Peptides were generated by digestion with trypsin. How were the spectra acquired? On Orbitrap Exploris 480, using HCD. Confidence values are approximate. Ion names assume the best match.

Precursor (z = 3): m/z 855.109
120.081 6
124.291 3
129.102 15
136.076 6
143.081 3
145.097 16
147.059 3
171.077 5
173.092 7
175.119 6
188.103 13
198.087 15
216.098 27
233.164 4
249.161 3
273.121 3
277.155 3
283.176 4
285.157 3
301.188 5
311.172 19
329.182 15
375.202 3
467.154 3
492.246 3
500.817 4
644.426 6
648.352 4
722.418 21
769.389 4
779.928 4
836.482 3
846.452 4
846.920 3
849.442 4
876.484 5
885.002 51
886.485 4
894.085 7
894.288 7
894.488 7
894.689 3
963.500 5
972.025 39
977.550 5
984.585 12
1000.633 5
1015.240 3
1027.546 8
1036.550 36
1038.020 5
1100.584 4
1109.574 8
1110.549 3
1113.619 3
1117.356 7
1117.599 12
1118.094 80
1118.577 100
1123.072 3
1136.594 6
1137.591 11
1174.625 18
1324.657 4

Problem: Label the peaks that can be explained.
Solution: 175.119 (y1 +R); 644.426 (y5); 1000.633 (y8 +KID); 500.817 (y8²⁺); 722.418 (y12²⁺); 779.928 (y13²⁺ +D); 836.482 (y14²⁺ +L); 885.002 (y15²⁺ +P); 972.025 (y16²⁺ +C[Propionamide]); 1036.550 (y17²⁺ +E); 1118.094 (y18²⁺ +Y); 1174.625 (y19²⁺ +I); 216.098 (b2 +NT); 329.182 (b3 +I); 492.246 (b4 +Y); 876.484 (y15-NH3²⁺); 963.500 (y16-NH3²⁺); 1027.546 (y17-H2O²⁺); 1109.574 (y18-NH3²⁺); 198.087 (b2-H2O); 311.172 (b3-H2O); 188.103 (a2); 301.188 (a3); 849.442 (precursor-NH3³⁺); 249.161 (IY-CO internal); 277.155 (IY internal); 136.076 (Y immonium)

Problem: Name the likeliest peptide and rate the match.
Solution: NTIYEC[Propionamide]PLDLSQDKIDRIVTR 90%

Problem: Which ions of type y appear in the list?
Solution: y1, y5, y8, y12, y13, y14, y15, y16, y17, y18 and y19.

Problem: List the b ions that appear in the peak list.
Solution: b2, b3 and b4.